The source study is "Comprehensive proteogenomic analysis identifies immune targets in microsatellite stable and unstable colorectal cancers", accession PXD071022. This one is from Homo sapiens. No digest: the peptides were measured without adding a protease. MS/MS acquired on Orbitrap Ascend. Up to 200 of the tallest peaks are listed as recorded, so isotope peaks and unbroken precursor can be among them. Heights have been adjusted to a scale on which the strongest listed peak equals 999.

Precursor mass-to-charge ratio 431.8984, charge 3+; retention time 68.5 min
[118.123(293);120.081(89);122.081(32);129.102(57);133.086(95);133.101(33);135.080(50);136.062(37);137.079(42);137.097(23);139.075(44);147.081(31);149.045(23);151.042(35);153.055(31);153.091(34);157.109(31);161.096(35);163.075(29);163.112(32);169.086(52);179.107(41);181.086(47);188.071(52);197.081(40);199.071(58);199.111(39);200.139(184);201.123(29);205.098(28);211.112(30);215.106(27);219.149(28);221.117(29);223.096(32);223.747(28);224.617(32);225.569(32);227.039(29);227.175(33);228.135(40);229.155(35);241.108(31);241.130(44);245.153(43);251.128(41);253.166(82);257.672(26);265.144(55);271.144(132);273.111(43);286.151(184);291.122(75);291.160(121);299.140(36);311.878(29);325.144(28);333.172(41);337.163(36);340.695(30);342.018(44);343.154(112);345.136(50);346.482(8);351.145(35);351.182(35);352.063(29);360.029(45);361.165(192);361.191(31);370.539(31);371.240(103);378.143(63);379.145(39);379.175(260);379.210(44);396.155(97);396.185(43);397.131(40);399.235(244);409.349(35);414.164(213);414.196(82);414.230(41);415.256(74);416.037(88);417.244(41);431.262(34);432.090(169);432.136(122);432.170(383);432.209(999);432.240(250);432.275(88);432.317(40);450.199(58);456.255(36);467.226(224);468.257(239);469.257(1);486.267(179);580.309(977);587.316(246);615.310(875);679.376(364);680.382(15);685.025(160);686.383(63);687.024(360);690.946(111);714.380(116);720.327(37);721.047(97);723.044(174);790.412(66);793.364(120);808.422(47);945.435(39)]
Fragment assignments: 580.31 = y4, 615.31 = b5, 679.38 = y5, 587.32 = a5, 399.24 = b3, 468.26 = b4-H2O, 467.23 = y3, 286.15 = b2, 486.27 = b4, 714.38 = b6, 371.24 = a3, 790.41 = y6-H2O, 686.38 = a6, 450.20 = y3-NH3, 808.42 = y6, 414.23 = b7++, 680.38 = y5 M+1, 469.26 = b4-H2O M+1
Candidates:
#1 RELSEVLREY (confidence 99%)
Chemical formula: C56H92N16O19
Calculated monoisotopic mass: 1292.6725 Da
Error: +0.7 ppm
Bond coverage: 6 of 9
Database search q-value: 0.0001
Taxon: Homo sapiens